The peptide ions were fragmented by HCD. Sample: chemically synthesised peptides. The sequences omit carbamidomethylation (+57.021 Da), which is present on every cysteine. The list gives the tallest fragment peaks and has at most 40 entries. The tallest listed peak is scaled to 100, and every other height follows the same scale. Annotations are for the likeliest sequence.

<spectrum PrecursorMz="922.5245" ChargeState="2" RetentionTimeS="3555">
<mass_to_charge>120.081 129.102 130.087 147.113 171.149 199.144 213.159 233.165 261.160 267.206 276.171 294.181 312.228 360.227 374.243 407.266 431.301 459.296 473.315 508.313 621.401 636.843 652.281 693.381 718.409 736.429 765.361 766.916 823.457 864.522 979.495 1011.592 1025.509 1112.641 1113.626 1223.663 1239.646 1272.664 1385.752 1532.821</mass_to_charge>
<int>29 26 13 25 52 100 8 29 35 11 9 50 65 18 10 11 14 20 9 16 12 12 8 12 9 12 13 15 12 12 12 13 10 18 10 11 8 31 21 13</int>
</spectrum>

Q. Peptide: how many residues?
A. Length: 15 residues.

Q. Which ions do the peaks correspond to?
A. 120.081 immonium F, 129.102 y1-H2O, 130.087 y1-NH3, 147.113 y1, 171.149 a2, 199.144 b2, 213.159 internal VL, 233.165 internal LF-CO, 261.160 internal LF, 276.171 y2-H2O, 294.181 y2, 312.228 b3, 360.227 internal VLF, 374.243 internal LFL, 407.266 y3, 431.301 a4, 459.296 b4, 473.315 internal VLFL, 508.313 y4, 621.401 y5, 636.843 y10 2+, 693.381 y11 2+, 718.409 y6-H2O, 736.429 y6, 766.916 y12 2+, 823.457 y13 2+, 864.522 y7, 1011.592 y8, 1112.641 y9, 1223.663 b10, 1272.664 y10, 1385.752 y11, 1532.821 y12

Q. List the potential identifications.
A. VVLFLCTFKDITLFK
How sure: 99%

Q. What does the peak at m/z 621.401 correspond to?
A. You are looking at y5 at m/z 621.401, which corresponds to the last 5 residues (ITLFK), charge 1+.